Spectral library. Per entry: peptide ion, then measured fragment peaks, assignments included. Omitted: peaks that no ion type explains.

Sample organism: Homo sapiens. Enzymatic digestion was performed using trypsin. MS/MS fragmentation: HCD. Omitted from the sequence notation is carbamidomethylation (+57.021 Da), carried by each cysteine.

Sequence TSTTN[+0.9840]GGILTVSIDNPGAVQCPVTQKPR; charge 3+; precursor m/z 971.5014
226.117 38 int. PGA
272.123 236 b3-H2O
272.172 357 y2
373.171 370 b4-H2O
400.267 167 y3
493.262 68 y8++
557.300 75 y9++
620.257 45 b7
629.367 133 y5
705.342 73 a8
715.324 84 b8-H2O
719.384 446 y13++
733.337 40 b8
776.407 360 y14++
825.494 431 y7
833.922 146 y15++
846.418 53 b9
875.121 203 y25+++
890.463 80 y16++
933.979 547 y17++
983.509 365 y18++
985.527 336 y8
1034.034 555 y19++
1034.540 964 y19++ M+1
1082.075 83 y20-NH3++
1090.576 999 y20++
1113.576 350 y9
1147.121 189 y21++
1175.630 235 y22++
1204.141 161 y23++
1212.648 239 y10
1261.665 631 y24++
1312.175 192 y25++
1312.680 370 y25++ M+1
1340.700 165 y12
1362.698 83 y26++
1437.755 367 y13
1551.803 170 y14
1666.829 87 y15
1866.926 67 y17
ID confidence: 99%

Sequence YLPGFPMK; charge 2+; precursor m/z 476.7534
120.081 36 immonium F
129.103 74 y1-H2O
130.087 68 y1-NH3
136.076 796 immonium Y
147.113 109 y1
155.082 87 int. PG
201.107 57 int. PM-CO
229.102 59 int. PM
249.160 999 a2
277.156 153 b2
302.151 112 int. PGF
338.679 616 y6++
357.196 76 y3-H2O
375.207 568 y3
376.168 10 int. FPM
399.203 96 int. PGFP
522.277 97 y4
530.245 87 int. PGFPM
579.298 163 y5
676.351 976 y6
ID confidence: 99%

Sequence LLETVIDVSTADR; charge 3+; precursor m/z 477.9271
102.055 118 immonium E
158.092 100 y1-NH3
173.128 103 int. TV-CO
175.118 674 y1
185.164 31 int. VI-CO
187.107 222 int. VS
189.086 37 int. ST
199.180 548 a2
201.123 193 int. TV
213.087 138 int. ET-H2O
213.158 56 int. VI
215.138 63 int. LE-CO
223.106 28 y4-NH3++
227.175 364 b2
229.118 152 int. ID
231.096 60 int. ET
231.617 38 y4++
243.132 78 int. LE
273.117 97 y2-NH3
290.144 75 y2
312.153 138 int. ETV-H2O
314.205 32 int. TVI
328.185 74 int. VID
330.163 68 int. ETV
356.217 105 b3
361.181 298 y3
439.255 123 b4-H2O
443.247 98 int. LETV
457.261 71 b4
462.229 423 y4
528.337 58 a5
531.249 38 y5-H2O
538.323 204 b5-H2O
549.260 999 y5
556.336 111 b5
648.332 190 y6
763.356 309 y7
784.444 28 b7
ID confidence: 99%

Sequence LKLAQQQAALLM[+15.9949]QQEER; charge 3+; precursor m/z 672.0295
175.119 264 y1
242.186 64 b2
304.161 128 y2
418.682 127 y6++
433.203 80 y3
441.269 71 b8++
561.262 306 y4
689.320 701 y5
772.359 352 y6-CH4SO
836.360 999 y6
881.522 90 b8
885.441 351 y7-CH4SO
949.447 672 y7
952.565 497 b9
1062.522 226 y8
1069.560 76 y9-CH4SO
1133.563 122 y9
ID confidence: 99%